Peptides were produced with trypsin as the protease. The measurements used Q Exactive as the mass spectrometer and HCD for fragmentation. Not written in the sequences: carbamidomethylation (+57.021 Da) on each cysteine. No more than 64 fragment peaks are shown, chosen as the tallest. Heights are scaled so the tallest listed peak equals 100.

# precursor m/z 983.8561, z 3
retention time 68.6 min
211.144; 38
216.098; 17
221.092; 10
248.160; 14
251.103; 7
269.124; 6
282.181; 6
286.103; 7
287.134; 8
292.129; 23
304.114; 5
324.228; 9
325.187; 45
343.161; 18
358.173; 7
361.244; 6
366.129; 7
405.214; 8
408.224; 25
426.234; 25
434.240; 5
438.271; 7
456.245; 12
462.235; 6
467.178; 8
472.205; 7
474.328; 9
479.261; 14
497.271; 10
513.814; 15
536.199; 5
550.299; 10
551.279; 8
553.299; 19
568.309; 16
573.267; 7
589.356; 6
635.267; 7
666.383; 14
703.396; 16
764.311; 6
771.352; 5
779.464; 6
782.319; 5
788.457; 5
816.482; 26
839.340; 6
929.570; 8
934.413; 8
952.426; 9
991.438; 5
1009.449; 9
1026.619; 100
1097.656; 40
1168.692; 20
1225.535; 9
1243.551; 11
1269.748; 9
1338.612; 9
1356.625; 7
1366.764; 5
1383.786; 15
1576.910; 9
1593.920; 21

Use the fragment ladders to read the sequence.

A precursor at m/z 983.8561 with charge 3+ means a neutral mass of 2948.546 Da.

y ions, from the C-terminus, starting at water plus a proton (19.018):
y2 248.160: +229.142 = a mass that would fit K + T
y3 361.244: +113.084 = L/I
y4 474.328: +113.084 = L/I
y5 589.356: +115.028 = D
y6 703.396: +114.040 = N
y7 816.482: +113.086 = L/I
y8 929.570: +113.088 = L/I
y9 1026.619: +97.049 = P
y10 1097.656: +71.037 = A
y11 1168.692: +71.036 = A
y12 1269.748: +101.056 = T
y13 1383.786: +114.038 = N
y15 1593.920: +210.134 = a mass that would fit L/I + P
Mass difference, last y ion to MH+: 1355.63 = an open gap

b ladder as read from the N-terminus, with a proton (1.007) as the base:
b2 251.103: +250.096 = a mass that would fit S + Y
b3 366.129: +115.026 = D
b4 467.178: +101.049 = T
b ion 782.319: +315.141 = a mass that would fit E + W
b ion 839.340: +57.021 = G
b ion 952.426: +113.086 = L/I
b ion 1009.449: +57.023 = G
b ion 1243.551: +234.102 = a mass that would fit A + Y, or F + S, or H + P
b ion 1356.625: +113.074 = L/I

Result: {250.096}DT{315.141}GLG{234.102}L{210.134}NTAAPLLNDLL{229.142}, incomplete where a mass is shown. L stands for leucine or isoleucine, which have the same mass.

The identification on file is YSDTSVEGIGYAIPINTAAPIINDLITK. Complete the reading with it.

- YS: calculated 250.095, observed 250.096
- SVE: calculated 315.143, observed 315.141
- YA: calculated 234.100, observed 234.102
- PI: calculated 210.137, observed 210.134
- TK: calculated 229.143, observed 229.142
Total: 2948.538 Da calculated, 2948.546 Da from the precursor.

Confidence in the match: 99%
Annotated peaks: 211.144 is internal IP; 216.098 is internal NT; 221.092 is internal GY; 248.160 is y2; 251.103 is b2; 269.124 is internal NTA-H2O; 282.181 is internal AIP; 286.103 is internal SDT-H2O; 287.134 is internal NTA; 292.129 is internal GYA; 304.114 is internal SDT; 324.228 is internal IPI; 325.187 is internal PIN; 343.161 is internal IND; 358.173 is internal NTAA; 361.244 is y3; 366.129 is b3; 405.214 is internal IGYA; 426.234 is internal PINT; 438.271 is internal IPIN; 456.245 is internal IIND; 467.178 is b4; 474.328 is y4; 497.271 is internal PINTA; 513.814 is y9++; 536.199 is b5-H2O; 553.299 is internal PIIND; 568.309 is internal PINTAA; 589.356 is y5; 635.267 is b6-H2O; 666.383 is internal PIINDL; 703.396 is y6; 764.311 is b7-H2O; 782.319 is b7; 788.457 is y15-H2O++; 816.482 is y7; 839.340 is b8; 929.570 is y8; 934.413 is b9-H2O; 952.426 is b9; 991.438 is b10-H2O; 1009.449 is b10; 1026.619 is y9; 1097.656 is y10; 1168.692 is y11; 1225.535 is b12-H2O; 1243.551 is b12; 1269.748 is y12; 1338.612 is b13-H2O; 1356.625 is b13; 1366.764 is y13-NH3; 1383.786 is y13; 1593.920 is y15